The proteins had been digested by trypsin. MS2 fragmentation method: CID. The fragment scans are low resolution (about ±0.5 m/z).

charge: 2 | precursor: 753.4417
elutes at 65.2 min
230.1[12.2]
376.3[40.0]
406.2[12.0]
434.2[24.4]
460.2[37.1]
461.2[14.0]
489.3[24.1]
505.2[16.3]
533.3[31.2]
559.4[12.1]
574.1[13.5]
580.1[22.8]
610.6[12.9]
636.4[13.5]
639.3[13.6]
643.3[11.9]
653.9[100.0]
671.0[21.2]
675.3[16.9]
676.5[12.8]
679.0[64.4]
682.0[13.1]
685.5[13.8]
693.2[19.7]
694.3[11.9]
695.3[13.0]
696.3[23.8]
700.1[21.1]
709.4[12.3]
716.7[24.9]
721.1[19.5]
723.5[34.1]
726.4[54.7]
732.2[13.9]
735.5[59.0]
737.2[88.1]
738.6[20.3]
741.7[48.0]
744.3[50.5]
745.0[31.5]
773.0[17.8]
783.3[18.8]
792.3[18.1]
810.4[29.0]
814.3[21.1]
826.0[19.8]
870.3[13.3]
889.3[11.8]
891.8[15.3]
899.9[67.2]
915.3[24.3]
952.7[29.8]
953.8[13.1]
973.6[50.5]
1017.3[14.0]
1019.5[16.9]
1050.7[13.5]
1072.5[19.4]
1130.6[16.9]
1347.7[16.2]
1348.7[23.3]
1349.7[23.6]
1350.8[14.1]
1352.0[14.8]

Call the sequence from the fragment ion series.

Precursor at m/z 753.4417 and 2+, hence neutral mass 1504.869 Da.

y series, C-terminal end first, starting from the mass of water plus a proton (19.018):
y1 376.3: +357.3 = K(+229.16)
y2 489.3: +113.0 = L/I
y3 636.4: +147.1 = F
y4 723.5: +87.1 = S
y5 810.4: +86.9 = S
y6 973.6: +163.2 = Y
y7 1072.5: +98.9 = V
Between the last y ion and the whole peptide (MH+): 433.4 = a gap that fits F + G, or G + M(+15.99), after taking off the terminal +229.16 (order open)

b series | from N-terminus | start H+ (1.007):
b2 434.2: +433.2 = a gap that fits F + G, or G + M(+15.99), after taking off the terminal +229.16 (order open)
b3 533.3: +99.1 = V
b4 696.3: +163.0 = Y
b5 783.3: +87.0 = S
b6 870.3: +87.0 = S
b8 1130.6: +260.3 = a gap that fits E + M, or F + L/I, or L/I + M(+15.99), or P + Y (order open)
MH+ less water exceeds the last b ion by 357.3, corresponding to K(+229.16)

That gives [433.2]VYSSFLK[TMT6plex]; these steps do not settle the rest. Leu and Ile weigh the same, so both are written L.

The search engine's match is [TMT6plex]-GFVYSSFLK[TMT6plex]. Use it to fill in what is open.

433.2 Da is [TMT6plex]-GF, whose residues add up to 433.253.
The peptide's calculated mass is 1504.870 Da.

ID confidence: near certain
Fragment matches: y1 at 376.3, y2 at 489.3, y3 at 636.4, y4 at 723.5, y5 at 810.4, y6 at 973.6, y7 at 1072.5, y8++ at 610.6, b2 at 434.2, b3 at 533.3, b4 at 696.3, b5 at 783.3, b6 at 870.3, b8 at 1130.6, a2 at 406.2, a3 at 505.2, p-H2O++ at 744.3